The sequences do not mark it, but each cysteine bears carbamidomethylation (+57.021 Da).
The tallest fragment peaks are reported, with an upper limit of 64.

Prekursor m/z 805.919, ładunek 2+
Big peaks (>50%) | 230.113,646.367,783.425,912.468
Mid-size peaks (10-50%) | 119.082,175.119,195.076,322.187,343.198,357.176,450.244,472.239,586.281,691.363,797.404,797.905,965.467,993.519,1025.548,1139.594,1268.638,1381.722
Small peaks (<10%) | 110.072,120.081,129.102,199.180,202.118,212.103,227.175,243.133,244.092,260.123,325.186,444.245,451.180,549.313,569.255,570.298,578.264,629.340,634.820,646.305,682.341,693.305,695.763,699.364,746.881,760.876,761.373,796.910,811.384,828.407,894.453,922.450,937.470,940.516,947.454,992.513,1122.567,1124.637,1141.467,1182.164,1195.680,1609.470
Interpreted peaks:
- 646.37: y5
- 230.11: b2
- 783.43: y6
- 912.47: y7
- 1268.64: y10
- 1139.59: y9
- 343.20: b3
- 1381.72: y11
- 691.36: y11++
- 797.91: prec-NH3++ 13C
- 1025.55: y8
- 797.40: prec-NH3++
- 357.18: LEN internal
- 175.12: y1
- 965.47: b8
- 322.19: y2
- 472.24: b4
- 586.28: b5
- 450.24: y3
- 699.36: b6
- 570.30: y9++
- 110.07: Imm-H
- 569.26: b5-NH3
- 243.13: LE internal
- 549.31: y4
- 937.47: a8
- 894.45: y7-H2O
- 120.08: Imm-F
- 634.82: y10++
- 202.12: a2
- 682.34: b6-NH3
- 325.19: b3-H2O
- 212.10: b2-H2O
- 796.91: prec-H2O++
- 746.88: y12-NH3++
- 244.09: EN internal
- 811.38: b7-NH3
- 947.45: b8-H2O
- 629.34: y5-NH3
- 444.25: a4
- 828.41: b7
- 1122.57: y9-NH3
Proposed peptide: TQLENIEHPVQFR
Confidence: 0.99
Chemical formula: C71H111N21O22 | Calculated mass: 1609.8213 Da | Share of listed intensity explained: 83% | Bond coverage: 11 of 12 | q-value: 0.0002 | Protein match: Molecular chaperones GRP170/SIL1, HSP70 superfamily (A0A0F7SXJ8) | Species: Phaffia rhodozyma | Observed mass: 1609.823 Da | Order not fixed by the main ion series: T1-Q2

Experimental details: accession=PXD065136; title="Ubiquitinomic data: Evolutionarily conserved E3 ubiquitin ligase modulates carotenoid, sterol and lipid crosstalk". The sample was sourced from Phaffia rhodozyma. Conditions of this sample: strain: CBS 6938; genotype: wild type; material: cells; time: 12 h culture; extract: K-ε-GG ubiquitin remnant peptide enrichment. The proteins underwent trypsin digestion. Recorded with HCD fragmentation (instrument: Q Exactive HF-X).